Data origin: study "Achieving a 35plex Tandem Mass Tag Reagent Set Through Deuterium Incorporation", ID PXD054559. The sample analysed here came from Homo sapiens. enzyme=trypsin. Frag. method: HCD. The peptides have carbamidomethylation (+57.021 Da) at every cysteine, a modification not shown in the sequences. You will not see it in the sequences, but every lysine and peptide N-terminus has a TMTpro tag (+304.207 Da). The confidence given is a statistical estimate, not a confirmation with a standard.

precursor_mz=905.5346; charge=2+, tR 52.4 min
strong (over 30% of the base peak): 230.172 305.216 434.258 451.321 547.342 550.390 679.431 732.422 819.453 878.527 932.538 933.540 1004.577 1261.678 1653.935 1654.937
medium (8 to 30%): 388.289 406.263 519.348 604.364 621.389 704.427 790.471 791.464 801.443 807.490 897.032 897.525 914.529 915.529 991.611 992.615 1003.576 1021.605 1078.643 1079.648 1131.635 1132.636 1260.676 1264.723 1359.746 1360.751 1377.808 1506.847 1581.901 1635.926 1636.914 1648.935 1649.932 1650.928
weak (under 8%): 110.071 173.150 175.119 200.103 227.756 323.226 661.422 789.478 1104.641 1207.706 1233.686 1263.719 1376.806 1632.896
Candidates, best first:
1) ELGQSLAQEVK: confident, 99%
PTMs: only the fixed ones; Chemical formula: C67[13C]14H138N16[15N]4O25; Calculated monoisotopic mass: 1809.0493 Da; Precursor mass error: +2.9 ppm; Intensity explained: 57%; Backbone bonds with an ion: 10 of 10; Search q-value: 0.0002; Neutral mass: 1809.055 Da; Order not fixed by the main ion series: none
Annotated peaks: y(1) (451.321), b(1) (434.258), y(2) (550.390), b(5) (819.453), b(4) (732.422), y(5) (878.527), b(2) (547.342), b(6) iso1 (933.540), whole tag (305.216), b(6) (932.538), y(3) (679.431), b(7) (1003.576), y(4) (807.490), b(3) (604.364), y(7) iso1 (1079.648), b(9) (1260.676), b(8) (1131.635), a(5) (791.464), a(1) (406.263), y(7) (1078.643), a(4) (704.427), b(5)-H2O (801.443), a(2) (519.348), y(4)-NH3 (790.471), b(6)-H2O (914.529), y(6) (991.611), b(10) (1359.746), y(9) (1263.719), y(3)-H2O (661.422), y(4)-H2O (789.478), internal AQ (200.103), y(10) (1376.806)